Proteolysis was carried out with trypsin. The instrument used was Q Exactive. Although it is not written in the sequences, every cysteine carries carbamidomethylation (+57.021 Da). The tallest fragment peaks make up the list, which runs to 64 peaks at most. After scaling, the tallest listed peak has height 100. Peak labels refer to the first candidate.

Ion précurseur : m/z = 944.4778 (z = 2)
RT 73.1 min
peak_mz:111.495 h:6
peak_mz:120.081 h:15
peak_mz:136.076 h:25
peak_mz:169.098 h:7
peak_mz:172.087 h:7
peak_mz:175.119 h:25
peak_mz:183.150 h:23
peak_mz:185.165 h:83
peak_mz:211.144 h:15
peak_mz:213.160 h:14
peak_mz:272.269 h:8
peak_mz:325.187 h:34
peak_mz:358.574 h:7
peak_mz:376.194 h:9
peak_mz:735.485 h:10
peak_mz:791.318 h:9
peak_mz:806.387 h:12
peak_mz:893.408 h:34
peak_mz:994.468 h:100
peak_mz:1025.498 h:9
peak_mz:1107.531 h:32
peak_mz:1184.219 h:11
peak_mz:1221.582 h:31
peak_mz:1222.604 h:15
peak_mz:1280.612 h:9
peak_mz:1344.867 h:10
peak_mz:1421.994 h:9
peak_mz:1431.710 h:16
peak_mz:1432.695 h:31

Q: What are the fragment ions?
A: y1+ +R (175.119), y6+ (806.387), y7+ +S (893.408), y8+ +T (994.468), y9+ +I (1107.531), y10+ +N (1221.582), y12+ +PL (1431.710), b2+ +VI (213.160), y3-NH3+ (376.194), a2+ (185.165), int(PL-CO) (183.150), int(PL) (211.144), int(PLN) (325.187), F immonium (120.081), Y immonium (136.076)

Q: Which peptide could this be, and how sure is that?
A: VIEDPLNITSYSYAFR
Confidence in the match: confident, 99%
Close rivals: none found

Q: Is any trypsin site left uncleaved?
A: Missed sites: 0.

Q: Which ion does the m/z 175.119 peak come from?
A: m/z 175.119 is assigned as y1+, that is, the last residue (R), charge 1+.